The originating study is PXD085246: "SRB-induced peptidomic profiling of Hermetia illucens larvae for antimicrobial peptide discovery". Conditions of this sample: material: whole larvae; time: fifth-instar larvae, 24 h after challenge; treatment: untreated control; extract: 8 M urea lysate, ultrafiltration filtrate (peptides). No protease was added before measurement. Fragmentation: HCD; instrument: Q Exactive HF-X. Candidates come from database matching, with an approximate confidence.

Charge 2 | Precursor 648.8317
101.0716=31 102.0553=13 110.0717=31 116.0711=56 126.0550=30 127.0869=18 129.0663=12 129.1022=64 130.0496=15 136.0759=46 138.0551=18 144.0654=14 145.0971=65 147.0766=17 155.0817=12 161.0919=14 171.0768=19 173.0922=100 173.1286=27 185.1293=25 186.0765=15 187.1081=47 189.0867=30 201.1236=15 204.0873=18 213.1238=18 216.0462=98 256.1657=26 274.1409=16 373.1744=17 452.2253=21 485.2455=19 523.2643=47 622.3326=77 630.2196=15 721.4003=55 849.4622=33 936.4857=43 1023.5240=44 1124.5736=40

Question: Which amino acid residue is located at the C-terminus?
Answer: The residue is tyrosine (Y).

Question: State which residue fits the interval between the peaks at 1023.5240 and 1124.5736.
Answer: The peaks are 101.0496 apart, matching threonine (T) with residue mass 101.0477.

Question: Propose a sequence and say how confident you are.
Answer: TATSSQVVARNY (0.99)

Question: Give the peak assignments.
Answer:
173.0922 → b2
622.3326 → y5
145.0971 → a2
721.4003 → y6
523.2643 → y4
136.0759 → imm Y
1023.5240 → y9
936.4857 → y8
1124.5736 → y10
849.4622 → y7
101.0716 → imm Q
189.0867 → internal-TS
452.2253 → y3
171.0768 → internal-TS-H2O
274.1409 → b3
161.0919 → internal-TS-CO
155.0817 → b2-H2O

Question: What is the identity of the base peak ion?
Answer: The signal at m/z 173.0922 is annotated b2: the first 2 residues (TA), charge 1+.

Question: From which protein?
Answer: Uncharacterized protein (HERILL_LOCUS5713, A0A7R8UKV4), residues 40 to 51 (other genes whose proteins hold it: 2).

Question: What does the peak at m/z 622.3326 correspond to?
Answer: m/z 622.3326 corresponds to y5, i.e. the last 5 residues (VARNY), charge 1+.